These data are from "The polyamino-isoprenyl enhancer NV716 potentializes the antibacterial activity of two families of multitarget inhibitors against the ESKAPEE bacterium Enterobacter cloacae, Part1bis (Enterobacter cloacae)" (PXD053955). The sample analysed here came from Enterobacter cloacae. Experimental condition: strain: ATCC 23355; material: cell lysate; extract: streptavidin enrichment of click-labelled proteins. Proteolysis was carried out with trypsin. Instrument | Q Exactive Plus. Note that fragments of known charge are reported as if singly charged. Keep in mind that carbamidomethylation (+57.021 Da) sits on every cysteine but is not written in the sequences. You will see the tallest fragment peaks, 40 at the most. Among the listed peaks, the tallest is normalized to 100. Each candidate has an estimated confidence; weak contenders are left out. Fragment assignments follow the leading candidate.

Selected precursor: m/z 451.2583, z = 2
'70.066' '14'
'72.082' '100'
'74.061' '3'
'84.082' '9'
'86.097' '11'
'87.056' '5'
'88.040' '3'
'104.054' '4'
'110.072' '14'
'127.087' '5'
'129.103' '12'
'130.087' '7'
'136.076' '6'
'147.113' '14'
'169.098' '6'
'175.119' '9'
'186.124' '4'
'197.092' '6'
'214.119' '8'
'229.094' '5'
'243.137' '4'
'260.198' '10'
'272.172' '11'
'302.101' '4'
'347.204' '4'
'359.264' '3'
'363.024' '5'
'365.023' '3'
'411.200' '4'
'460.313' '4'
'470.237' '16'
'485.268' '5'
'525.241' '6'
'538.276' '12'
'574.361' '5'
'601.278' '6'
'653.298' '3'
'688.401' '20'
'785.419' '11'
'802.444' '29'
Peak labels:
- 147.113: y1
- 260.198: y2
- 359.264: y3
- 460.313: y4
- 574.361: y5
- 688.401: y6
- 802.444: y7
- 214.119: b2
- 129.103: y1-H2O
- 130.087: y1-NH3
- 785.419: y7-NH3
- 197.092: b2-NH3
- 525.241: b5-H2O
- 186.124: a2
- 229.094: int NN
- 72.082: Imm-V
- 74.061: Imm-T
- 84.082: Imm-K-NH3
- 86.097: Imm-L/I
- 87.056: Imm-N
First choice: VNNNTVLK
Assignment confidence: very strong
Mods: none
Chemical formula: C38H68N12O13
Precursor error: -0.9 ppm
Share of listed intensity explained: 66%
Bond coverage: 7 of 7
Neutral mass: 900.502 Da
Order not shown by the fragments: none